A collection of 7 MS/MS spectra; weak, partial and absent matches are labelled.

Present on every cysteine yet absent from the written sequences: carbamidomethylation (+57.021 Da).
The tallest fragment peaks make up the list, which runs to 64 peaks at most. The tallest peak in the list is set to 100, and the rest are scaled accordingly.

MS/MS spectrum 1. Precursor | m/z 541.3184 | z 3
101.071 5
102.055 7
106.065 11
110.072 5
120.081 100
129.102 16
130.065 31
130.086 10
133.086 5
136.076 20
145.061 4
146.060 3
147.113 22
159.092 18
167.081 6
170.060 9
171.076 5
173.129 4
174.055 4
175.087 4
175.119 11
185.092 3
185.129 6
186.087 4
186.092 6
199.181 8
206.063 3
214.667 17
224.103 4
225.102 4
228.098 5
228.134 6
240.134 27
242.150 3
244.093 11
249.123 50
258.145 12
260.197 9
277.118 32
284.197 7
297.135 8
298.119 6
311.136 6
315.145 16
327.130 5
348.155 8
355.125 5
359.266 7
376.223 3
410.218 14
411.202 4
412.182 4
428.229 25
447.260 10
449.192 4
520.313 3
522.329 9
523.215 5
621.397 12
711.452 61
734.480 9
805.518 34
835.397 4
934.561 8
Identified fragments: no assignments
Proposed sequence: no confident match

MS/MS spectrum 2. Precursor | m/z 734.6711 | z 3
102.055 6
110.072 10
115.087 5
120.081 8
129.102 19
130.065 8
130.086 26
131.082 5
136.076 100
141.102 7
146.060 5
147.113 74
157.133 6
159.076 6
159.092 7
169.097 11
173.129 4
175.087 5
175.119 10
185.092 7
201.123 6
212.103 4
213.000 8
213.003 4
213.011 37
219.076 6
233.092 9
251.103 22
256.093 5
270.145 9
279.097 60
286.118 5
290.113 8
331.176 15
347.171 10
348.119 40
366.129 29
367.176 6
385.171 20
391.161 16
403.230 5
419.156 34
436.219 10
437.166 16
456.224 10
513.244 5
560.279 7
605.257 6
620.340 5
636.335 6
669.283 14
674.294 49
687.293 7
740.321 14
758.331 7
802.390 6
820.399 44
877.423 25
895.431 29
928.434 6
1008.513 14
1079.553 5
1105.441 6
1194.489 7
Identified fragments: no assignments
Proposed sequence: no reliable match

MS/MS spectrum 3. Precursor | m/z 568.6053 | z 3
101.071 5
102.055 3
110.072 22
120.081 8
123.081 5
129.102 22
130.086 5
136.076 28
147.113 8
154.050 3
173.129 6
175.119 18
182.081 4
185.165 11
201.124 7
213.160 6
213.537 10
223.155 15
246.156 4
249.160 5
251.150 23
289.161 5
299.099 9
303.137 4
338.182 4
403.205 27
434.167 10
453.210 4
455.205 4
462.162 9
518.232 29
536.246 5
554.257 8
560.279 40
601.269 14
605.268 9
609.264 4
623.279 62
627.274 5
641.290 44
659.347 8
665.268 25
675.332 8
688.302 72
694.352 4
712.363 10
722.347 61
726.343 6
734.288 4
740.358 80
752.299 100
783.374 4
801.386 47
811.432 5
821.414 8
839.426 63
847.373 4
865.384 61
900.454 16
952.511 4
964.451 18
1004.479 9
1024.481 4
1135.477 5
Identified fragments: no assignments
Proposed sequence: not identified

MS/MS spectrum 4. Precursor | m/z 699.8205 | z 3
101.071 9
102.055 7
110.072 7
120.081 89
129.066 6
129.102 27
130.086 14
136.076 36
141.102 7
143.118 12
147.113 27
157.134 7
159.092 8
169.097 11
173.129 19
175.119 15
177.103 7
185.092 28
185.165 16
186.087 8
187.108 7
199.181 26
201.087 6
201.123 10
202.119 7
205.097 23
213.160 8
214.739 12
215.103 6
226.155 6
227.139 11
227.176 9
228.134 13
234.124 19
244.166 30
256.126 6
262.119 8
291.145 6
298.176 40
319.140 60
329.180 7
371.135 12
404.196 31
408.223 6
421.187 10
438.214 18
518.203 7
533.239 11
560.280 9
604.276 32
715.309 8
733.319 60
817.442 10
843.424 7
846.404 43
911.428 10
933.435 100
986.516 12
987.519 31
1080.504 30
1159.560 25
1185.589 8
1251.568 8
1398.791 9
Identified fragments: no assignments
Proposed sequence: unassigned

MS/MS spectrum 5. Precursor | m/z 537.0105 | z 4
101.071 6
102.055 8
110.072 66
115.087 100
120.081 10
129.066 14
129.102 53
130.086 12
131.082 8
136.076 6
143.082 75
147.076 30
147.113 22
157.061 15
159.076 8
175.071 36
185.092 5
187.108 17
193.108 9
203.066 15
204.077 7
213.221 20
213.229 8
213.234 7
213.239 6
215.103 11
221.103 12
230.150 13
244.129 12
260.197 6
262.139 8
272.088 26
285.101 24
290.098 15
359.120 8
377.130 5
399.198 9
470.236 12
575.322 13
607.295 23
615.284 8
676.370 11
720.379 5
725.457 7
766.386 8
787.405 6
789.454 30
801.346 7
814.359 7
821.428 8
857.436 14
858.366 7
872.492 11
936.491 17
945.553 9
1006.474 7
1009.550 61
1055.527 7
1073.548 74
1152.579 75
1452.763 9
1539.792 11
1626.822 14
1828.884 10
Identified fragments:
H immonium	110.072
a2	115.087
F immonium	120.081
y1-H2O	129.102
y1-NH3	130.086
internal-AS-CO	131.082
b2	143.082
internal-SS-CO	147.076
y1	147.113
internal-SS-H2O	157.061
internal-AS	159.076
internal-SS	175.071
internal-PS	185.092
internal-SD	203.066
internal-TK	230.150
y2-H2O	244.129
y2	262.139
internal-SSD-H2O	272.088
internal-SSD	290.098
internal-SSDS	377.130
y3	399.198
y4	470.236
y5	607.295
y6	720.379
y7	821.428
y16++	857.436
y9	1055.527
y10	1152.579
y13	1452.763
y14	1539.792
y15	1626.822
y17	1828.884
Proposed sequence: AASSDSSSATKPSFTIHAHDK [99%]
Modifications: none | Chemical formula: C90H141N27O34 | Matched intensity: 62%

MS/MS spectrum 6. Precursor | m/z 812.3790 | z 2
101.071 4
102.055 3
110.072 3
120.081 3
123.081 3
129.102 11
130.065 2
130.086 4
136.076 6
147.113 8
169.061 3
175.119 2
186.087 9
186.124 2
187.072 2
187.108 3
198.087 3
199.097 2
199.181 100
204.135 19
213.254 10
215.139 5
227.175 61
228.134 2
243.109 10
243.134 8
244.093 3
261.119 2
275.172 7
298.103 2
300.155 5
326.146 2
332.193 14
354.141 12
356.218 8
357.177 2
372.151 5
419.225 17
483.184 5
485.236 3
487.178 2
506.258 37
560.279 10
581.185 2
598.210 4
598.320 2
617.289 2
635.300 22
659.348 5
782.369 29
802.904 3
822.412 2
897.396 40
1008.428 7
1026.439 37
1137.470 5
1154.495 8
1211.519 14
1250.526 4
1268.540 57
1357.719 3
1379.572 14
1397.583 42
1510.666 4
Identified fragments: no assignments
Proposed sequence: unassigned

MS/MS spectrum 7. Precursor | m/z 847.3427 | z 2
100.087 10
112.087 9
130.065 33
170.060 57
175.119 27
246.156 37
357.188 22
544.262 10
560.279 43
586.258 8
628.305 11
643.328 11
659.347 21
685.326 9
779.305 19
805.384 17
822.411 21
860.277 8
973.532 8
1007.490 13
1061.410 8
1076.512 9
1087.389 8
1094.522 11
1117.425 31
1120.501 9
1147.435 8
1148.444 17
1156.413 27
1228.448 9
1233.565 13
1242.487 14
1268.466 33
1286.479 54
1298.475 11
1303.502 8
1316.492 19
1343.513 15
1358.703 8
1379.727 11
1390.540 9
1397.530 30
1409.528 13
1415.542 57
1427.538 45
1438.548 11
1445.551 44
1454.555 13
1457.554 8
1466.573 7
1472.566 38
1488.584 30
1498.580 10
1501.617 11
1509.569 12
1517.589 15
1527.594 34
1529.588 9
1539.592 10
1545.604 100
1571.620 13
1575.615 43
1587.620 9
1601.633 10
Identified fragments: no assignments
Proposed sequence: no peptide assigned

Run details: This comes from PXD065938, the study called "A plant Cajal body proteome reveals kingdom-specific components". The sample comes from Nicotiana benthamiana. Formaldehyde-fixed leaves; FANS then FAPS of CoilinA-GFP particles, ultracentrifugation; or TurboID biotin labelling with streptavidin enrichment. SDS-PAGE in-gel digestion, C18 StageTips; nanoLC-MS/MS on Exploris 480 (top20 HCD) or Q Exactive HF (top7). Digestion of the proteins employed trypsin. Multiply charged fragments may be listed at their singly charged m/z, since the data were charge-deconvoluted.